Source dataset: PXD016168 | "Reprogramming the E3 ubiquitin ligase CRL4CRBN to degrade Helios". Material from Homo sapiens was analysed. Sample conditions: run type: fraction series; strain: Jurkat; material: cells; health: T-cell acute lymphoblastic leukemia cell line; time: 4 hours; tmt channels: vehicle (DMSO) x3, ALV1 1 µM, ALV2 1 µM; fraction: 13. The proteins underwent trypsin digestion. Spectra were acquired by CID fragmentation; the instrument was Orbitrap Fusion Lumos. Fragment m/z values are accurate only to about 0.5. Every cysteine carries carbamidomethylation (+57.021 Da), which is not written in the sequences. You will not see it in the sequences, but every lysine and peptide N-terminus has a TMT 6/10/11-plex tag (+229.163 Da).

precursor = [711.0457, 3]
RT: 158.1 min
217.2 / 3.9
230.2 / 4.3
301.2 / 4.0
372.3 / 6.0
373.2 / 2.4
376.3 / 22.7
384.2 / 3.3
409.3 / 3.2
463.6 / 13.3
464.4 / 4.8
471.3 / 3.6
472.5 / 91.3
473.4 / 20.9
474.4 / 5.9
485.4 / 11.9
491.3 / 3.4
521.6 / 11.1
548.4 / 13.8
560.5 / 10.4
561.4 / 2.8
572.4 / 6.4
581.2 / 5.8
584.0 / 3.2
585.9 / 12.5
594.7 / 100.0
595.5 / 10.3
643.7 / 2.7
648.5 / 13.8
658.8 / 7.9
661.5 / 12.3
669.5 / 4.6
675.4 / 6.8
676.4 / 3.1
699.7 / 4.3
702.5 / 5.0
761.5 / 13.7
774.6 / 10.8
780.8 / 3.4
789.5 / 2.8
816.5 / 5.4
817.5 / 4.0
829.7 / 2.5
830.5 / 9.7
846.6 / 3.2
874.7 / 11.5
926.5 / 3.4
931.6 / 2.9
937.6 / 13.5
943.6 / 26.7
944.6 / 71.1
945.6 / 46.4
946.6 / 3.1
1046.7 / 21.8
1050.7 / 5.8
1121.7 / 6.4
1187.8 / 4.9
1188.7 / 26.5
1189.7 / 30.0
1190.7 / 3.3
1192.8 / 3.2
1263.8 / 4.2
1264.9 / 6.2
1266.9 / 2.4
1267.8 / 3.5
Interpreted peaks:
376.3,y1
463.6,y7-H2O 2+
472.5,y7 2+
473.4,y2
474.4,y2 isotope
521.6,b7 2+
560.5,y3
561.4,y3 isotope
572.4,b3
594.7,y9 2+ or b8 2+
669.5,b4
675.4,y4
676.4,y4 isotope
789.5,y5
816.5,b5
846.6,y6
943.6,y7
944.6,b6
945.6,b6 isotope
1187.8,y9
1188.7,b8
1267.8,b9-H2O
Call: LNDPFQPFPGNDSPK
Chance of being right: 0.99
Calculated monoisotopic mass: 2130.1151 Da
Precursor mass error: +0.1 ppm
Matched intensity: 62%
Bond coverage: 12 of 14
Protein: Epidermal growth factor receptor substrate 15 (EPS15, P42566)
Residues: 802-816
Species: Homo sapiens
Neutral mass: 2130.115 Da